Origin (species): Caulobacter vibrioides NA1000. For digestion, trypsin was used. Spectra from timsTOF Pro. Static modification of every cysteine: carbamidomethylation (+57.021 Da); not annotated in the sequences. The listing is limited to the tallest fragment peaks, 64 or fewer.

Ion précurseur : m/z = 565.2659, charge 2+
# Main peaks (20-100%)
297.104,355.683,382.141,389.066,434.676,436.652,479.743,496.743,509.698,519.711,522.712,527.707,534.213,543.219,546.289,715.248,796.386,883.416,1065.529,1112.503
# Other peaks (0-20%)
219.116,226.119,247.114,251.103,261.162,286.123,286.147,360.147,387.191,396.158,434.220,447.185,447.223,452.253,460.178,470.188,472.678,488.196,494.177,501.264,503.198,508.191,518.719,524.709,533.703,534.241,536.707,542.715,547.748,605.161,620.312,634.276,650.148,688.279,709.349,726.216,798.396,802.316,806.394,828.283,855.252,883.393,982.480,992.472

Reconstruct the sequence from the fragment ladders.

With m/z 565.2659 and charge 2+, the precursor has a neutral mass of 1128.517 Da.

y ions, from the C-terminus, starting at water plus a proton (19.018):
y? 447.223: +428.205 = a gap, not read here
y? 546.289: +99.066 = V
y? 709.349: +163.060 = Y
y? 796.386: +87.037 = S
y? 883.416: +87.030 = S
y? 982.480: +99.064 = V
Whole peptide (MH+) minus the last y ion: 147.04 = M(+15.99)

The steps fix M[Oxidation]VSSYV[gap 428.205], where a mass stands for residues that they leave open.

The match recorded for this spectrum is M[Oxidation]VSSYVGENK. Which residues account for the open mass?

Gap 428.205 -> GENK (428.202)
Whole peptide: calculated 1128.512 Da, measured 1128.517.

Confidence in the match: 99%
Interpreted peaks: 219.116 (a2); 247.114 (b2); 447.223 (y4); 546.289 (y5); 709.349 (y6); 796.386 (y7); 883.416 (y8); 982.480 (y9)